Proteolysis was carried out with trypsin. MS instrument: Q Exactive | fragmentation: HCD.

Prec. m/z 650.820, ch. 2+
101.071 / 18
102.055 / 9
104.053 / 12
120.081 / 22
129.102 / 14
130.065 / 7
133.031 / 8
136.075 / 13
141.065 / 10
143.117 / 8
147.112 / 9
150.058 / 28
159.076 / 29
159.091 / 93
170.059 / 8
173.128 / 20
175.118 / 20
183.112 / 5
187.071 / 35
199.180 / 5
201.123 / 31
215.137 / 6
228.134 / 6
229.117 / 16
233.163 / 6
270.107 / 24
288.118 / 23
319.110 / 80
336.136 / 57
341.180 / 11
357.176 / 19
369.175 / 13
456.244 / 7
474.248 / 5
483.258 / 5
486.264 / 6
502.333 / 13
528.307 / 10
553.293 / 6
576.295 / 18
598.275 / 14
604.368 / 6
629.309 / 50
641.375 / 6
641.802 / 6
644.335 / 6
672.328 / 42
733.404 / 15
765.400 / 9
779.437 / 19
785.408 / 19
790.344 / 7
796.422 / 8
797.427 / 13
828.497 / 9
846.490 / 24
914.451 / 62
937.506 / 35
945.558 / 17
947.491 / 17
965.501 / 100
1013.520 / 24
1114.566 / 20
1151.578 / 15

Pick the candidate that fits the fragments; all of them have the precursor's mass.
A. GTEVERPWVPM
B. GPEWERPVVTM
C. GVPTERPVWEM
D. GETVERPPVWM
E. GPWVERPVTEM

Candidate D.

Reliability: firm
Explained peaks:
965.501,b(9)
159.091,Imm-W
914.451,y(7)
336.136,y(2)
629.309,y(5)
672.328,b(6)
937.506,a(9)
187.071,b(2)
201.123,int. TV
159.076,a(2)
150.058,y(1)
270.107,b(3)-H2O
1013.520,y(8)
288.118,b(3)
173.128,int. TV-CO
1114.566,y(9)
785.408,y(6)
576.295,b(10)(2+)
947.491,b(9)-H2O
229.117,int. VE
1151.578,b(10)
369.175,b(4)-H2O
104.053,Imm-M
102.055,Imm-E
644.335,a(6)
486.264,int. TVER
183.112,int. TV-H2O
483.258,b(9)(2+)
474.248,b(9)-H2O(2+)